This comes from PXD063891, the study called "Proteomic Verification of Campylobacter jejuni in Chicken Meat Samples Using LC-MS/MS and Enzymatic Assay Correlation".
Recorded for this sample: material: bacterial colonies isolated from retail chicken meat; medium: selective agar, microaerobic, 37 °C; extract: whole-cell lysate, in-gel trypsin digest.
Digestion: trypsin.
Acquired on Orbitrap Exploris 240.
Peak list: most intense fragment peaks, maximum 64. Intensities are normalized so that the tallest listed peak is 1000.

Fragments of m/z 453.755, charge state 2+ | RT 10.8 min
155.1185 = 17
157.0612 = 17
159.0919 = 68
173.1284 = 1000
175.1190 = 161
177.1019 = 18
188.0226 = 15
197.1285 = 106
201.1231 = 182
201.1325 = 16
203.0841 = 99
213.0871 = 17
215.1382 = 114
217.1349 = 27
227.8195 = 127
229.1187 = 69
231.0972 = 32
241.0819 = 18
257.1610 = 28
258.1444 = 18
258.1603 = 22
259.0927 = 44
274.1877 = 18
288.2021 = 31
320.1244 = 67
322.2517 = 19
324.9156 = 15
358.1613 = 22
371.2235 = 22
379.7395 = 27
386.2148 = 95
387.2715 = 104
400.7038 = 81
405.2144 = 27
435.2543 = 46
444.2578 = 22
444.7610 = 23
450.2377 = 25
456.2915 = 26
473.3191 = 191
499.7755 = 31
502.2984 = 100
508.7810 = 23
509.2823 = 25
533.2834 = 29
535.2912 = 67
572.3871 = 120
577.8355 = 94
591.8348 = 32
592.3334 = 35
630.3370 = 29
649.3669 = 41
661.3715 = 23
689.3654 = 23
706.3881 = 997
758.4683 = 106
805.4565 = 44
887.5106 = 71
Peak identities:
  173.1284 a(2)
  175.1190 y(1)
  201.1231 b(2)
  229.1187 internal DL
  257.1610 y(2)-NH3
  258.1444 b(3)
  274.1877 y(2)
  320.1244 internal GFD
  387.2715 y(3)
  405.2144 b(4)
  502.2984 y(4)
  649.3669 y(5)
  689.3654 y(6)-NH3
  706.3881 y(6)
  805.4565 y(7)
What it could be:
1. TVGFDLVR [0.99]
Modified residues: none; Intensity explained: 58%; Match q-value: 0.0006